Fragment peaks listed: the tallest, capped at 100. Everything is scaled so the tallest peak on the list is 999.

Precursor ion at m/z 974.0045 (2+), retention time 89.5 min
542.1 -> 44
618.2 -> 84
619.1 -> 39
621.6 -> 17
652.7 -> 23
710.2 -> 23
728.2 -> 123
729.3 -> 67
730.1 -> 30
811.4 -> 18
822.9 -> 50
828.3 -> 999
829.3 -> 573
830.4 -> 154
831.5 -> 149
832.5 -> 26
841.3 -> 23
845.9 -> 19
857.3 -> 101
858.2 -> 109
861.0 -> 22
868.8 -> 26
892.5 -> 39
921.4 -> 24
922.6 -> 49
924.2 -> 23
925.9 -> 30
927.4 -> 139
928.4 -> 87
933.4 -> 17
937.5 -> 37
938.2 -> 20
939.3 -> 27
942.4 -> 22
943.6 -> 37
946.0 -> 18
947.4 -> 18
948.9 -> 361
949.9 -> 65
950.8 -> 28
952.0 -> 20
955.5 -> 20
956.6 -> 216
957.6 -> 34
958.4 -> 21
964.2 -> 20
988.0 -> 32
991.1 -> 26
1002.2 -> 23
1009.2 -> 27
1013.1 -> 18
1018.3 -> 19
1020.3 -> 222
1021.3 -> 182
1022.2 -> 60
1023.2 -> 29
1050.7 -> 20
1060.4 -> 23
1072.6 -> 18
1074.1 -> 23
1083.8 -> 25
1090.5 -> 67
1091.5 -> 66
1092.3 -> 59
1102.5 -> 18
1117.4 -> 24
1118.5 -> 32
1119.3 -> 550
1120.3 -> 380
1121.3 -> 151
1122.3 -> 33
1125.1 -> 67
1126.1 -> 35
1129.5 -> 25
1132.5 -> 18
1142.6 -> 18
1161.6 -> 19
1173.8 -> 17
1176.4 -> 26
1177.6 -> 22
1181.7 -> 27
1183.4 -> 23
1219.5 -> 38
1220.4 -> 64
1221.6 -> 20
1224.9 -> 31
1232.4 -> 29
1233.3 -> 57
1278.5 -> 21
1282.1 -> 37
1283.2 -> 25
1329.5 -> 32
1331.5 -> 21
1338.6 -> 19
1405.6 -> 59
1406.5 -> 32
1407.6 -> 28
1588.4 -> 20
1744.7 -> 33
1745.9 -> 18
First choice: [Carbamidomethyl]-DIQQWEYVPLGPFLGK [40%]; another sequence or form [60%]
Precursor neutral mass: 1945.994 Da
Assigned peaks:
| m/z | ion |
|---|---|
| 542.1 | b4 |
| 618.2 | y6 |
| 619.1 | y6 M+1 |
| 710.2 | b5-H2O |
| 728.2 | b5 |
| 729.3 | b5 M+1 |
| 828.3 | y8 |
| 829.3 | y8 M+1 |
| 857.3 | b6 |
| 927.4 | y9 |
| 928.4 | y9 M+1 |
| 1002.2 | b7-H2O |
| 1020.3 | b7 |
| 1021.3 | b7 M+1 |
| 1090.5 | y10 |
| 1119.3 | b8 |
| 1120.3 | b8 M+1 |
| 1219.5 | y11 |
| 1329.5 | b10 |
| 1405.6 | y12 |
| 1406.5 | y12 M+1 |

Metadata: Sample conditions: material: liver. Proteins were subjected to digestion with trypsin. The fragmentation method was CID. MS2 resolution: low (0.5 m/z tolerance).